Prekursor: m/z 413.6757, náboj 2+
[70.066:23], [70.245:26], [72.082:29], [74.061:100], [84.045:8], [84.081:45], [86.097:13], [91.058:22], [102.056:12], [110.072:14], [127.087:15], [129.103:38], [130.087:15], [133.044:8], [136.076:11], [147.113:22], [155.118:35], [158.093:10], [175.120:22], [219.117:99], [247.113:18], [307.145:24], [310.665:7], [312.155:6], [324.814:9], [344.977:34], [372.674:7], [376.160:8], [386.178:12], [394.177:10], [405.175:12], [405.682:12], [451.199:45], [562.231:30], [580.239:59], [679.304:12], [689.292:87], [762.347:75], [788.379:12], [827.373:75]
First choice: M(ox)VEGSC(cam)K - high, 99%
Mods: oxidation on M1 and carbamidomethylation on C6
Molecular formula: C31H55N9O13S2
Error: +0.9 ppm
Bond coverage: 6 of 6
Assignments: 72.082 = imm(V), 84.045 = imm(E-H2O), 84.081 = imm(K-NH3), 102.056 = imm(E), 129.103 = y_1-H2O, 130.087 = y_1-NH3, 133.044 = imm(C(cam)), 147.113 = y_1, 219.117 = a_2, 247.113 = b_2, 307.145 = y_2, 312.155 = b_3-CH4SO, 376.160 = b_3, 394.177 = y_3, 451.199 = y_4, 562.231 = y_5-H2O, 580.239 = y_5, 679.304 = y_6

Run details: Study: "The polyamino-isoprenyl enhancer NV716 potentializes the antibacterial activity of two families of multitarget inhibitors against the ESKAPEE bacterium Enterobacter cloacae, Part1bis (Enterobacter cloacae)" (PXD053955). The specimen is from Enterobacter cloacae. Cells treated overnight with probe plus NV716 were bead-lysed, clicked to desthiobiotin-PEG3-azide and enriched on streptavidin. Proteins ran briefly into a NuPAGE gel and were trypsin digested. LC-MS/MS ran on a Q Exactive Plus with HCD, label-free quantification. Digestion: trypsin. Instrument = Q Exactive Plus. These are deconvoluted peaks, so an ion of higher charge, the precursor included, can appear at its 1+ m/z.